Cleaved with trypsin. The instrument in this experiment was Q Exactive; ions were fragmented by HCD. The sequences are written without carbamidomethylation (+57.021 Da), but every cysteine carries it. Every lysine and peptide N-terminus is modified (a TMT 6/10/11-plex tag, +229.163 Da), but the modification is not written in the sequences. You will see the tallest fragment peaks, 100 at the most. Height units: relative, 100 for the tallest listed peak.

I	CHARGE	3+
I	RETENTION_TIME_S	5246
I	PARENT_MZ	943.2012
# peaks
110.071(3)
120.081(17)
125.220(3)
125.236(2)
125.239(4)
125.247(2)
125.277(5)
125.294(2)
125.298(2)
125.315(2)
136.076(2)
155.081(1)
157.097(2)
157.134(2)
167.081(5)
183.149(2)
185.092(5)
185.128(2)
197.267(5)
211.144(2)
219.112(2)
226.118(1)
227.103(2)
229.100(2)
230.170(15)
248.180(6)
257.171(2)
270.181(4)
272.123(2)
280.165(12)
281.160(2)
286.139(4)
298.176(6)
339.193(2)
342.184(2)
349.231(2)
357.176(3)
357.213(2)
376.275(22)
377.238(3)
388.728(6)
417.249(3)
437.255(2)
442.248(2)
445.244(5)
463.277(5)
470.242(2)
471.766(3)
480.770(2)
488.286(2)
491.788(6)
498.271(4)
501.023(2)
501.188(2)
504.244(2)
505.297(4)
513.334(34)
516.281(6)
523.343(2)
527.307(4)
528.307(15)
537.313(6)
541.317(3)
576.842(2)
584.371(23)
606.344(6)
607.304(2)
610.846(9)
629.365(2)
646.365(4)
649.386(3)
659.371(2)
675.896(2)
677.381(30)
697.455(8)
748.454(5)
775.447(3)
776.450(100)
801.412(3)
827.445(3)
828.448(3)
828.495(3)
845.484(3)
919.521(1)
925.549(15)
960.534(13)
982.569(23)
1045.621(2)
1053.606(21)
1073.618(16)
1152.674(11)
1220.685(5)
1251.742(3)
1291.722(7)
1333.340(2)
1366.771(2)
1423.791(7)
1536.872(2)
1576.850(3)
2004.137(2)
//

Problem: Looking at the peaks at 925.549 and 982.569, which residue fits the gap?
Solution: The match is glycine (G): gap 57.020, residue mass 57.021.

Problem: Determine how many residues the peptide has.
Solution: Number of residues: 23.

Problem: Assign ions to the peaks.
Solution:
y1 376.275
y2 513.334
y2 2+ 257.171
y3 584.371
y4 697.455
y4 2+ 349.231
y5 828.495
y6 925.549
y6 2+ 463.277
y7 982.569
y7 2+ 491.788
y8 1053.606
y8 2+ 527.307
y9 1152.674
y9 2+ 576.842
y10 1251.742
y11 1366.771
y12 1423.791
y13 1536.872
b1 377.238
b2 505.297
b3 606.344
b4 677.381
b5 776.450
b7 960.534
b8 1073.618
b9 1220.685
b10 1291.722
b13 1576.850
b4-H2O 659.371
a4 649.386
a5 748.454
a8 1045.621
GP internal 155.081
PS-CO internal 157.097
AI-CO internal 157.134
PS-H2O internal 167.081
PS internal 185.092
AI internal 185.128
FA internal 219.112
AGP internal 226.118
PM internal 229.100
VVA internal 270.181
GDV internal 272.123
PSI-H2O internal 280.165
IGD internal 286.139
PSI internal 298.176
PML internal 342.184
AIGD internal 357.176
PSIF internal 445.244
PSIFA internal 516.281
PSIFAI internal 629.365
H immonium 110.071
F immonium 120.081
intact tag 230.170

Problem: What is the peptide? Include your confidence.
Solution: FQTAVPSIFAIGDVVAGPMLAHK
How sure: 99%
Lower-ranked matches: none